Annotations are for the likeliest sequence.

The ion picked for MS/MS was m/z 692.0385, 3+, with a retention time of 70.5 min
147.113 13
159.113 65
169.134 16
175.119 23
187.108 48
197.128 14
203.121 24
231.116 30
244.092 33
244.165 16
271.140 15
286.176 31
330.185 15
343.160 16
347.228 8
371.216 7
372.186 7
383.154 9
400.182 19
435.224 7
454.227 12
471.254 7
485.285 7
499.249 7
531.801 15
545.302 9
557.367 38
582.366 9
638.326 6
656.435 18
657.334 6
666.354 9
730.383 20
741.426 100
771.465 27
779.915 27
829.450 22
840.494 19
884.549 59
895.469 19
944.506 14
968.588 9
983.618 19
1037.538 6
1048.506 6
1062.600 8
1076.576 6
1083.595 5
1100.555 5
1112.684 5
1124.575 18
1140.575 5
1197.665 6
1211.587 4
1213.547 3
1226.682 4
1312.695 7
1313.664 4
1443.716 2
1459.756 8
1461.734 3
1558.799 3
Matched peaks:
175.119  y1
545.302  y4
741.426  y6
371.216  y6++
840.494  y7
968.588  y8
1197.665  y10
1312.695  y11
1459.756  y12
730.383  y12++
779.915  y13++
829.450  y14++
944.506  y16++
187.108  b2
286.176  b3
159.113  a2
169.134  int VP-CO
197.128  int VP
203.121  int VM-CO
231.116  int VM
330.185  int VVM
454.227  int PVEQ
Candidates, best first:
- SVVMVVFDNDKVPVEQLR - almost certain, 99%
Modifications: none
Monoisotopic mass: 2073.0929 Da
Error: +0.4 ppm
Share of listed intensity explained: 52%
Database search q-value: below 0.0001
From protein: Grainyhead-like protein 3 homolog (Grhl3, Q5FWH3)
Taxon: Mus musculus
Observed mass: 2073.094 Da
Order taken from the database: S1-V2, N9-D10, P13-V14, E15-L17
Probably co-isolated: GVNEVLDVPLTVK, charge 2, m/z 691.90; its peaks: y1 147.113, b3 271.140, y3 347.228, b4 400.182, b5 499.249, y5 557.367, y6 656.435, y7 771.465, y8 884.549, y9 983.618

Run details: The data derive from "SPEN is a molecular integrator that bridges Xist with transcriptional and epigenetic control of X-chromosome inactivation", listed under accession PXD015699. Species of origin: Mus musculus. Recorded for this sample: material: nuclear extract; extract: GFP-trap immunoprecipitate. Protease used: trypsin. Instrument used: Q Exactive HF-X. Fragmentation used: HCD.